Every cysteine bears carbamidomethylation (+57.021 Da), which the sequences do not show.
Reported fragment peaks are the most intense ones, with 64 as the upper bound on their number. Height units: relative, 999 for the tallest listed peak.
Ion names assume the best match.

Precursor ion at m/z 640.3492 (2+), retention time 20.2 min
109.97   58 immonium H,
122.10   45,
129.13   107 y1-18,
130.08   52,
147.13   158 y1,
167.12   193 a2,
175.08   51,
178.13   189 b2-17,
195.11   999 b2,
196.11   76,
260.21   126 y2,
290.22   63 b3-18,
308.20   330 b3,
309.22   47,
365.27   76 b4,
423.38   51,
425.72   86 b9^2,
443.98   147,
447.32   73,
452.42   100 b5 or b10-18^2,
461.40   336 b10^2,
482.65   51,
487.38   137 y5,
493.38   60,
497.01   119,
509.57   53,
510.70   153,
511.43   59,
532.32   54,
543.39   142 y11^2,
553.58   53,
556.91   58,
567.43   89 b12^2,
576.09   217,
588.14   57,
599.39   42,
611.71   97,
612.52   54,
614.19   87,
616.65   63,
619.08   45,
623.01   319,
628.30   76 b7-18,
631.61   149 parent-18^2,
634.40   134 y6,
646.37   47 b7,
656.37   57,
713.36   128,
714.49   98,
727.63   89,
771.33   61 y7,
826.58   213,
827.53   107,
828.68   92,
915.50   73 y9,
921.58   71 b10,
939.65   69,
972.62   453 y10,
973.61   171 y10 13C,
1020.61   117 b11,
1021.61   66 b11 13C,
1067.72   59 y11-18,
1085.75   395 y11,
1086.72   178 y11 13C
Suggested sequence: GHLGSGHFGAVIK, high
Share of listed intensity explained: 63%
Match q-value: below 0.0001
Protein match: non-specific serine/threonine protein kinase (ROP16, A0A125YY08)
Location: 380-392
Protein's organism: Toxoplasma gondii
Precursor neutral mass: 1278.684 Da

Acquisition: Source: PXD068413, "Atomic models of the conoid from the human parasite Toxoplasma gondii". organism=Toxoplasma gondii. The digesting enzyme was trypsin. The instrument used was Orbitrap Eclipse. Fragment masses are of low resolution, good to about 0.5 m/z.